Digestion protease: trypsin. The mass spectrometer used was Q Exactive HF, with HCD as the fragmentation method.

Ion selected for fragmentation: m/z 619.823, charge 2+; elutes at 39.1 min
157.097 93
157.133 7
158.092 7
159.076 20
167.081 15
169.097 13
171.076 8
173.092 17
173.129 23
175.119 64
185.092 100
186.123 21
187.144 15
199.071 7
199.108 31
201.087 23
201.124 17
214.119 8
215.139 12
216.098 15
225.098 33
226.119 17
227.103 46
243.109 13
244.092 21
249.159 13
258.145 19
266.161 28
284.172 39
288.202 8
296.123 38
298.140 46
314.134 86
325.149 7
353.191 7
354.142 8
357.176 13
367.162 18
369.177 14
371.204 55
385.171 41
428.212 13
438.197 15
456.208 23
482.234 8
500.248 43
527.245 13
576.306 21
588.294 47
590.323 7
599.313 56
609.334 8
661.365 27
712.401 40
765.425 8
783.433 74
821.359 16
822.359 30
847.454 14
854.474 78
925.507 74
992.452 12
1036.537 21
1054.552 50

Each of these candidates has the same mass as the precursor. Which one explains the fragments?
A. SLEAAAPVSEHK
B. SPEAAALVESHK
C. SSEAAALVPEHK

B, sequence SPEAAALVESHK.

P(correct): 99%
Fragment matches: 284.172 (y2), 371.204 (y3), 500.248 (y4), 599.313 (y5), 712.401 (y6), 783.433 (y7), 854.474 (y8), 925.507 (y9), 1054.552 (y10), 576.306 (y11^2), 185.092 (b2), 314.134 (b3), 385.171 (b4), 456.208 (b5), 527.245 (b6), 266.161 (y2-H2O), 353.191 (y3-H2O), 482.234 (y4-H2O), 765.425 (y7-H2O), 1036.537 (y10-H2O), 167.081 (b2-H2O), 296.123 (b3-H2O), 367.162 (b4-H2O), 438.197 (b5-H2O), 157.097 (a2), 357.176 (a4), 428.212 (a5), 173.092 (internal-EA-CO), 199.108 (internal-PE-CO), 201.087 (internal-EA), 214.119 (internal-AAA), 225.098 (internal-SH), 227.103 (internal-PE), 298.140 (internal-PEA), 354.142 (internal-ESH), 369.177 (internal-PEAA)